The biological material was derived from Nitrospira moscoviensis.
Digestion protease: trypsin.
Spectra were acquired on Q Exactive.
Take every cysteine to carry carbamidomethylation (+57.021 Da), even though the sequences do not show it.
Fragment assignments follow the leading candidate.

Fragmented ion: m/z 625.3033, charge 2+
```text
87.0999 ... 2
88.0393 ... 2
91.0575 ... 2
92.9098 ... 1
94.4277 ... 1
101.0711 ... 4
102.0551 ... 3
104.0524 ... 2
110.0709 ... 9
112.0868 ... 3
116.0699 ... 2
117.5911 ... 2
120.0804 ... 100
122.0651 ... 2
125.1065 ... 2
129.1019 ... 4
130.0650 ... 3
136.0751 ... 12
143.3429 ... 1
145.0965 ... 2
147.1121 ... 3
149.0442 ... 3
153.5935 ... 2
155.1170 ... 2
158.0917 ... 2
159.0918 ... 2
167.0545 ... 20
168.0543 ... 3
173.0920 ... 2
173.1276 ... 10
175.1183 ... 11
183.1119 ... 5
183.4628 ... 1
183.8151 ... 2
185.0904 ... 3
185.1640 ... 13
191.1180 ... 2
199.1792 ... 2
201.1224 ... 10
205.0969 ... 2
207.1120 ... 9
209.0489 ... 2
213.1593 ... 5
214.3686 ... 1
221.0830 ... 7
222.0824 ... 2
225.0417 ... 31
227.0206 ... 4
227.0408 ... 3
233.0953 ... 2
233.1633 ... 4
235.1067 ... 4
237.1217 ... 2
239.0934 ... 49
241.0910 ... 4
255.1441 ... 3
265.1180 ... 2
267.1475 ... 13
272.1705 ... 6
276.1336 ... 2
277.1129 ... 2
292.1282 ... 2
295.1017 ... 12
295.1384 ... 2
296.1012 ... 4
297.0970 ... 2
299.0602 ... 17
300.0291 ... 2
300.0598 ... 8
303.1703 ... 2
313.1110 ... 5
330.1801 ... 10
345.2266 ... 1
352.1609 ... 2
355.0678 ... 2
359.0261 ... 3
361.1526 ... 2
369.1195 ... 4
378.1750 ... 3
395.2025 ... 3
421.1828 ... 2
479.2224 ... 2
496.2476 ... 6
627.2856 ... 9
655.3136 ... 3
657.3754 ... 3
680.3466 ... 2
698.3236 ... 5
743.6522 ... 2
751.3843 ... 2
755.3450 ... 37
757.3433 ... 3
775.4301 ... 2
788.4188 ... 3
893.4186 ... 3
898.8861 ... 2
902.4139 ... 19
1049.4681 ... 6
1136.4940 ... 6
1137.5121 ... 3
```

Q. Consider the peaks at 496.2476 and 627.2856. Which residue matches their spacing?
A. The residue mass of methionine (M) is 131.0405, which matches the gap of 131.0380.

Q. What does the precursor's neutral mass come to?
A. 1248.592 Da, found by subtracting 1.00728 from the m/z and multiplying the difference by 2.

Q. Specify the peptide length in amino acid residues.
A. Residues: 11.

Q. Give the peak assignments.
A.
- y1, 175.1183
- y3, 395.2025
- y4, 496.2476
- y5, 627.2856
- y6, 698.3236
- y7, 755.3450
- y7++, 378.1750
- y8, 902.4139
- y9, 1049.4681
- y10, 1136.4940
- b2, 201.1224
- y1-NH3, 158.0917
- y4-NH3, 479.2224
- b2-H2O, 183.1119
- b3-H2O, 330.1801
- a2, 173.1276
- internal FG, 205.0969
- internal SF-CO, 207.1120
- internal MT, 233.0953
- internal SF, 235.1067
- internal TY-CO, 237.1217
- internal TY, 265.1180
- internal FGA, 276.1336
- internal FFG, 352.1609
- internal GAMT, 361.1526
- imm. M, 104.0524
- imm. R-NH3, 112.0868
- imm. F, 120.0804
- imm. Y, 136.0751

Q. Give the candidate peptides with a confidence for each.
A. LSFFGAMTYGR
ID confidence: secure, 99%
Close rivals: none in contention

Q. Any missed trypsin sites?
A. Zero.

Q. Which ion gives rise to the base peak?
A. Peak m/z 120.0804 -> imm. F: the immonium ion of phenylalanine.

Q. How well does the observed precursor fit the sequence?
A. Theory gives m/z 625.3053; the error is then -3.3 ppm.